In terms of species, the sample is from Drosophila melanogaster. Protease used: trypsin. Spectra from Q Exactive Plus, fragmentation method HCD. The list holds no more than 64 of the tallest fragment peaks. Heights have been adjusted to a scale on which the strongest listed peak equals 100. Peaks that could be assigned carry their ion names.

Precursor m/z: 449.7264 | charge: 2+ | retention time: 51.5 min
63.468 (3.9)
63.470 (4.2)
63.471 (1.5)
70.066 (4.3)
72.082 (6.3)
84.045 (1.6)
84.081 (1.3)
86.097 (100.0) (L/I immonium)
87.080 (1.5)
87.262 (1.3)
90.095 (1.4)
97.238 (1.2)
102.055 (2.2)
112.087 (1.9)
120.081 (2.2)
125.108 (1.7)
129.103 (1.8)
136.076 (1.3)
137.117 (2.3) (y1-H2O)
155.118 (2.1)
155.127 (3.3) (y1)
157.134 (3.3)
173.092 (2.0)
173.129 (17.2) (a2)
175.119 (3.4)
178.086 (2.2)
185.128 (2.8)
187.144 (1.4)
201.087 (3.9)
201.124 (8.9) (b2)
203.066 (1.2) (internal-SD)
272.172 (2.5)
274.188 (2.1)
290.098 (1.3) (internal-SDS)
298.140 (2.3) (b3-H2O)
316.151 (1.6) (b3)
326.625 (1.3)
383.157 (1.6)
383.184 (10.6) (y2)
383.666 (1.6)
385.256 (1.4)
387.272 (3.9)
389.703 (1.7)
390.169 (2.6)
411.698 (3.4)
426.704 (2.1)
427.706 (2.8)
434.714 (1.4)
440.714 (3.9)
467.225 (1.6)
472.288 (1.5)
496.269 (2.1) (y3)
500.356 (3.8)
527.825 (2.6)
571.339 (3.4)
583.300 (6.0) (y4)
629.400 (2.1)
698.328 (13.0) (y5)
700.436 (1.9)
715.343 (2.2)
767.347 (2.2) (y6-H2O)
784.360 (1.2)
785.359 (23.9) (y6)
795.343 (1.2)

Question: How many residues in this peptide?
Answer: Residue count: 7.

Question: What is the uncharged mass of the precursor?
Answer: The neutral mass is 897.438 Da, from (m/z − 1.00728) × 2.

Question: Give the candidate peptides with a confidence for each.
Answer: LSDSLC[Nethylmaleimide]K[Label:13C(6)15N(2)]
Certainty: high